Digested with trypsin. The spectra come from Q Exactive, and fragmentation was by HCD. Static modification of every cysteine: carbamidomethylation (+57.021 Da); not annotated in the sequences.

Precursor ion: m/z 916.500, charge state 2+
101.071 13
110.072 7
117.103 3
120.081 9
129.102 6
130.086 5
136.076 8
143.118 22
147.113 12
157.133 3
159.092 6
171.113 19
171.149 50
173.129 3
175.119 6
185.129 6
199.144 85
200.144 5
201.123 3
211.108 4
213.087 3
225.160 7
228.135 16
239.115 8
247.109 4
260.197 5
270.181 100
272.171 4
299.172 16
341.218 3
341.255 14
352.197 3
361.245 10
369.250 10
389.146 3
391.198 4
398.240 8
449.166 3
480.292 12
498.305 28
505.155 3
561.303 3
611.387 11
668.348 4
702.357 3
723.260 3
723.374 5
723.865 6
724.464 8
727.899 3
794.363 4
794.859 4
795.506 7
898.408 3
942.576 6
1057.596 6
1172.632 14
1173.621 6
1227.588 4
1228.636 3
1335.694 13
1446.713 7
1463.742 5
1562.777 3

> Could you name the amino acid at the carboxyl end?
Residue: lysine (K).

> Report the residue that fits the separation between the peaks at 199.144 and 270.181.
The match is alanine (A): gap 71.037, residue mass 71.037.

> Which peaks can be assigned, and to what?
147.113 [y1], 260.197 [y2], 361.245 [y3], 498.305 [y4], 611.387 [y5], 795.506 [y7], 942.576 [y8], 1057.596 [y9], 1172.632 [y10], 1335.694 [y11], 668.348 [y11 2+], 1463.742 [y12], 199.144 [b2], 270.181 [b3], 369.250 [b4], 129.102 [y1-H2O], 130.086 [y1-NH3], 480.292 [y4-H2O], 723.374 [y12-H2O 2+], 723.865 [y12-NH3 2+], 171.149 [a2], 341.255 [a4], 143.118 [int. VA-CO], 157.133 [int. AL-CO], 171.113 [int. VA], 185.129 [int. AL], 228.135 [int. VQ], 239.115 [int. HT], 299.172 [int. AVQ], 352.197 [int. IHT], 391.198 [int. VQY], 398.240 [int. VAVQ], 449.166 [int. DDFA], 101.071 [immonium Q], 110.072 [immonium H], 120.081 [immonium F], 136.076 [immonium Y]

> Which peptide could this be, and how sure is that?
VVAVQYDDFALIHTIK, very high